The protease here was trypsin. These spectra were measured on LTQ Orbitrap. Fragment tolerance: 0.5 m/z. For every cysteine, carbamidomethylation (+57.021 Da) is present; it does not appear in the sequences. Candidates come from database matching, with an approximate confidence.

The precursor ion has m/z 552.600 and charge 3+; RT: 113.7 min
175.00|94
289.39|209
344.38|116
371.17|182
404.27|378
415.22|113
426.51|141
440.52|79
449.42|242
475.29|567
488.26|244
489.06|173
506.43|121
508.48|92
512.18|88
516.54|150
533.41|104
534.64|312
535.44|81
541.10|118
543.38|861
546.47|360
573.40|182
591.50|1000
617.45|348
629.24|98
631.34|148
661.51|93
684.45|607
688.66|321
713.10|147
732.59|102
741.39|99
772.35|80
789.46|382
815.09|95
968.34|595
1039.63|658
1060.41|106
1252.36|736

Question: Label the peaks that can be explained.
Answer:
y1	175.00
y3	289.39
y4	404.27
b11-H2O^2+	440.52
b11^2+	449.42
y5	475.29
y13^2+	508.48
y6	546.47
b15^2+	591.50
y7	617.45
b17^2+	684.45
y8	688.66
b18^2+ or y18-H2O^2+	713.10
b19-H2O^2+	732.59
b12	968.34
b13	1039.63

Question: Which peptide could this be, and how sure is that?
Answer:
1) RGPGGESGGAAAAAAADGGR, fairly high

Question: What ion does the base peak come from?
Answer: m/z 591.50: b15^2+, the first 15 residues (RGPGGESGGAAAAAA), charge 2+.

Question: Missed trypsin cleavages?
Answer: 1 missed: after R1.